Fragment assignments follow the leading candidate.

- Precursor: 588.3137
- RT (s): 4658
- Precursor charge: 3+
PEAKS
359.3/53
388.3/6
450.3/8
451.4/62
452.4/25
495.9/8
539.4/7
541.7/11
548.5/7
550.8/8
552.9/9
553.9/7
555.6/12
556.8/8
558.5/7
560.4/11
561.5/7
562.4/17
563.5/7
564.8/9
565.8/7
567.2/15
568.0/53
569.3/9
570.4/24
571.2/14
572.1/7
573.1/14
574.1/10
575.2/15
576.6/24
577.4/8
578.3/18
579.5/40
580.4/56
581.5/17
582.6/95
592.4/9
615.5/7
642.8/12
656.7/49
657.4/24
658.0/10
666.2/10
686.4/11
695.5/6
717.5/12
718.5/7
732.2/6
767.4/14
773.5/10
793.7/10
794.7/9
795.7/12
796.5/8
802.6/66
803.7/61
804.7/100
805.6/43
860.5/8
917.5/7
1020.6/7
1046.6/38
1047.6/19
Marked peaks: 359.3 y3++; 450.3 b6-H2O++; 451.4 y1; 495.9 y6++; 539.4 y7++; 562.4 y2-H2O; 563.5 y2-H2O iso1; 575.2 y8++; 580.4 y2; 581.5 y2 iso1; 582.6 parent-H2O+++; 592.4 b8++; 615.5 b2; 656.7 b9++ or y9++; 686.4 b3; 717.5 y3; 718.5 y3 iso1; 773.5 b4; 860.5 b5; 917.5 b6; 1046.6 b7; 1047.6 b7 iso1
Peptide call: (+304.21)-FYASSGEHEK(+304.21), 99%
PTMs: a TMTpro tag on the N-terminus and a TMTpro tag on K10; Elemental formula: C67[13C]14H121N15[15N]4O24; Error: +0.6 ppm; Share of listed intensity explained: 40%; Bonds covered: 8 of 9; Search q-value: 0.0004; From protein: Myoferlin (MYOF, Q9NZM1); Location: 1457-1466; Species: Homo sapiens

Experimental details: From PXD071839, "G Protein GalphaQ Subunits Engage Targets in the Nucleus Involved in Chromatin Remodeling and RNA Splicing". The sample was obtained from Homo sapiens. Sample details: strain: HEK293A; material: cells; extract: streptavidin pulldown of biotinylated proteins; multiplexed conditions: Galphaq(Q209L)-TurboID, Galphaq(wild type)-TurboID, TurboID-CaaX control. enzyme=trypsin. Which instrument and fragmentation? Orbitrap Fusion and CID. Fragments were measured at unit resolution, so match them within 0.5 m/z.